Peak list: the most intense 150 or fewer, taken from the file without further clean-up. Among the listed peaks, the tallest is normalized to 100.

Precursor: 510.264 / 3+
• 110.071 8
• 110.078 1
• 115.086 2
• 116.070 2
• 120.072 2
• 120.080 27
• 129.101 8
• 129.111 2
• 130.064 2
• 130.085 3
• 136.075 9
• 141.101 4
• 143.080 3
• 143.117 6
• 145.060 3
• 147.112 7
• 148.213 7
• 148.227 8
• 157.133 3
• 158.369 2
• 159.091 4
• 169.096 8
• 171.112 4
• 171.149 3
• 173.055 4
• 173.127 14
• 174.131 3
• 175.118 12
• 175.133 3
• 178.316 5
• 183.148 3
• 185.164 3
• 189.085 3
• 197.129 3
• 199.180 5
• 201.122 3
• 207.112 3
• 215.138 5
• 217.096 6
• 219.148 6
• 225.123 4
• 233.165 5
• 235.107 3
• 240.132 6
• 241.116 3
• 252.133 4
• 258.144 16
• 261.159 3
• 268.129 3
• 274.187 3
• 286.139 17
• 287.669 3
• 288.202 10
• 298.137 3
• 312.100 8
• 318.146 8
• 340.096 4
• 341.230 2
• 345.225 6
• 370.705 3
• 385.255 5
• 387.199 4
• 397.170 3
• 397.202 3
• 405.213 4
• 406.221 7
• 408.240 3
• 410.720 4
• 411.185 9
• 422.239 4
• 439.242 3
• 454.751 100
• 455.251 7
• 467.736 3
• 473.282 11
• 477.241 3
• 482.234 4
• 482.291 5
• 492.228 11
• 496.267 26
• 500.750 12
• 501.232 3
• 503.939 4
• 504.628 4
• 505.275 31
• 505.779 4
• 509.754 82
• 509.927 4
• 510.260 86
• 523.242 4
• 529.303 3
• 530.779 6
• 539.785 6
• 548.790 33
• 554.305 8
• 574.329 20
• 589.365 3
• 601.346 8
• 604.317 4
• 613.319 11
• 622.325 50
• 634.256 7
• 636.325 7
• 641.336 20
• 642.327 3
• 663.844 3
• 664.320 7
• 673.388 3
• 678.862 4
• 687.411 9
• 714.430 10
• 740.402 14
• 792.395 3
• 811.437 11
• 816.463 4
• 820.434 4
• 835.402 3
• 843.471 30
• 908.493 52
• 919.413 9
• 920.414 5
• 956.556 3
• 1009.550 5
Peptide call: DGIFSTPAVSHEIR
Confidence: 0.99
Theoretical neutral mass: 1527.7682 Da | Explained intensity: 55% | Backbone bonds with an ion: 11 of 13
Explained peaks: Imm-H (110.071); Imm-F (120.080); internal PA-CO (141.101); internal GI-CO (143.117); a2 (145.060); internal PA (169.096); internal GI (171.112); b2 (173.055); y1 (175.118); internal ST (189.085); internal FS-CO (207.112); internal FS-H2O (217.096); internal IF-CO (233.165); internal FS (235.107); a3 (258.144); internal IF (261.159); b3-H2O (268.129); b3 (286.139); y2 (288.202); y6++ (370.705); internal GIFS (405.213); y7++ (406.221); y8++ (454.751); y8++ iso1 (455.251); y9-H2O++ (496.267); y9++ (505.275); y9++ iso1 (505.779); precursor+++ (510.260); y10-H2O++ (539.785); y10++ (548.790); y4 (554.305); y11-H2O++ (613.319); y11++ (622.325); y5 (641.336); y12++ (678.862); y6 (740.402); y7 (811.437); y8 (908.493); y9 (1009.550)
Probable co-eluting peptide: ALRPYLEITQAVR (3+, m/z 510.63): y2 (274.187); b3 (341.230); y3 (345.225); y4 (473.282); y5 (574.329); b5 (601.346); y6 (687.411); b6 (714.430); b7 (843.471); b8 (956.556)

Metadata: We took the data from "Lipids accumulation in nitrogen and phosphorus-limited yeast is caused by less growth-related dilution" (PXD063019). The study covers Yarrowia lipolytica and Rhodotorula toruloides. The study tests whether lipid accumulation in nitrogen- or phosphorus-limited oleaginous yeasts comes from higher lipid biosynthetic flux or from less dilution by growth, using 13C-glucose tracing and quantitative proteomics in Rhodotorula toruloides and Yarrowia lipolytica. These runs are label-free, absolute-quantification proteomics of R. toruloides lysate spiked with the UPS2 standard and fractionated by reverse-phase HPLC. Conditions of this sample: strain: IFO0880; material: cells; method: label-free data-dependent acquisition, Orbitrap Fusion Lumos. The peptides result from digestion with trypsin. Dissociation method: HCD.